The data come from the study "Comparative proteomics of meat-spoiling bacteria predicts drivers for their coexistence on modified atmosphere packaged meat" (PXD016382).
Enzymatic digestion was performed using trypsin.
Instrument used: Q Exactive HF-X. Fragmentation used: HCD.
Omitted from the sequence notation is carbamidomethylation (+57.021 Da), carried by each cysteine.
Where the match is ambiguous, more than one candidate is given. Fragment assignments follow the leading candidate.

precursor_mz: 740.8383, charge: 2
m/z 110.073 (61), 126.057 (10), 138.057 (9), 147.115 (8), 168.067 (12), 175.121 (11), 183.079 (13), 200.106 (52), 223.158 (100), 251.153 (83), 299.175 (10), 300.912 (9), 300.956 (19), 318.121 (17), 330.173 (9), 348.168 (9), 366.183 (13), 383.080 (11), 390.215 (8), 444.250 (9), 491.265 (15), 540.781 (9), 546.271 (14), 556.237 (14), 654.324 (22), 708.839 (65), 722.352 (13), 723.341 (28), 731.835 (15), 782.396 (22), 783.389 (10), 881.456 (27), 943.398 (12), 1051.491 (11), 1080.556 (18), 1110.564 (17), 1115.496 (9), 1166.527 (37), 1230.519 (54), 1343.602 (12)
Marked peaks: 223.158 [a2], 251.153 [b2], 708.839 [precursor-CH4SO^2], 110.073 [Imm-H], 1230.519 [y10], 200.106 [int AQ], 1166.527 [y10-CH4SO], 731.835 [precursor-H2O^2], 366.183 [b3], 1343.602 [y11], 943.398 [y7], 1051.491 [y9-CH4SO], 175.121 [y1], 348.168 [b3-H2O], 1115.496 [y9], 330.173 [int IDT]
Proposed sequence: HIDTAQSYM[Oxidation]NER
Match confidence: very likely, 90%
Alternatives: none found
Theoretical neutral mass: 1479.6412 Da | Intensity explained: 62% | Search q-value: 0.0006 | From protein: Aldo/keto reductase (RAK27_09680, A0AAW9K415) | Precursor neutral mass: 1479.662 Da | Order taken from the database: T4-A5, Q6-E11